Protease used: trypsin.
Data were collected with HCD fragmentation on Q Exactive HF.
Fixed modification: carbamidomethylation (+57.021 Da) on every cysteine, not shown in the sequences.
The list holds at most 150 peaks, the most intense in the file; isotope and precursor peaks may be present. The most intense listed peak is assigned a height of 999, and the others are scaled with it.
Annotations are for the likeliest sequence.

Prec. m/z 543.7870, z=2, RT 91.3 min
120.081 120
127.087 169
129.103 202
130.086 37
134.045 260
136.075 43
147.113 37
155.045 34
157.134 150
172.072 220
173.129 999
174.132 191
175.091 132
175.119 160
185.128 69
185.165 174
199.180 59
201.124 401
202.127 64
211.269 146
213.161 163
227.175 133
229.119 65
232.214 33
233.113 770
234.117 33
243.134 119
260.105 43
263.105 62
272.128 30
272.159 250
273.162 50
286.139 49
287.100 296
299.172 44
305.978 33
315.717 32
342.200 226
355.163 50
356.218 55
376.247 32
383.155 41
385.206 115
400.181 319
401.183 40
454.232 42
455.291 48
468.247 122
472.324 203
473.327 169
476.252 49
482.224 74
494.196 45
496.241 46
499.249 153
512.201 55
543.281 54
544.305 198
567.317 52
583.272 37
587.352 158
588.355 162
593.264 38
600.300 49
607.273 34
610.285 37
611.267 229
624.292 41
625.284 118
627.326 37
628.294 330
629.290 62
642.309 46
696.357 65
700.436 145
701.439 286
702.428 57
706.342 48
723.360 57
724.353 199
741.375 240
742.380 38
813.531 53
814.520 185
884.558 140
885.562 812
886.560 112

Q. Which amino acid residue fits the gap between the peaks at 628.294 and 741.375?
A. The match is leucine or isoleucine (L/I): gap 113.081, residue mass 113.084.

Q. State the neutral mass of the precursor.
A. 1085.559 Da. Working: subtract the proton mass 1.00728 from the m/z, then multiply by 2.

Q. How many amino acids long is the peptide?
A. Residues: 10.

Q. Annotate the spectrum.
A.
mz,ion
134.05,y1 +D
233.11,y2 +V
172.07,b2 +NG
287.10,b3 +D
400.18,b4 +L
499.25,b5 +V
628.29,b6 +E
741.38,b7 +L
155.05,b2-NH3
383.16,b4-NH3
482.22,b5-NH3
610.29,b6-H2O
611.27,b6-NH3
723.36,b7-H2O
724.35,b7-NH3
600.30,a6
286.14,internal-GDL
342.20,internal-LVE
356.22,internal-ELI
385.21,internal-GDLV
234.12,y2 M+1
401.18,b4 M+1
742.38,b7 M+1

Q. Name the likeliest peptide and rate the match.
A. NGDLVELIVD
Reliability: 99%
Competing matches: none

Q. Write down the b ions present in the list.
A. b2, b3, b4, b5, b6 and b7.

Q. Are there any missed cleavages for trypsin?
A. No.